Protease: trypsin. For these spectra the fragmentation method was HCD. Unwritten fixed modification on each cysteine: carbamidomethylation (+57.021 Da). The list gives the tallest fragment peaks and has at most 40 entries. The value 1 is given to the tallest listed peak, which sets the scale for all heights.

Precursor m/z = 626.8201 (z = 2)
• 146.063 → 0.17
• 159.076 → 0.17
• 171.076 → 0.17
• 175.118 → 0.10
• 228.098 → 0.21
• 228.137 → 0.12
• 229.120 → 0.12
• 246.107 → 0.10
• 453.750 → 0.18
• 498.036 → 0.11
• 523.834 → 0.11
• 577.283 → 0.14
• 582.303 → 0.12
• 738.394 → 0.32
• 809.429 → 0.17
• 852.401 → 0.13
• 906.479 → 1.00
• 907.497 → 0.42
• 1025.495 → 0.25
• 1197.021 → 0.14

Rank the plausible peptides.
TGSTPAGVYMIR (0.99)

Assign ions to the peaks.
b2	159.08
y1	175.12
b3-H2O	228.10
b3	246.11
y4	582.30
y6	738.39
y7	809.43
y8	906.48

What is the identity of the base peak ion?
m/z 906.479 is identified as y8, representing the last 8 residues (PAGVYMIR), charge 1+.

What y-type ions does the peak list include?
y1, y4, y6, y7 and y8.

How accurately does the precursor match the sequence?
Expected m/z 626.8214; deviation -2.0 ppm.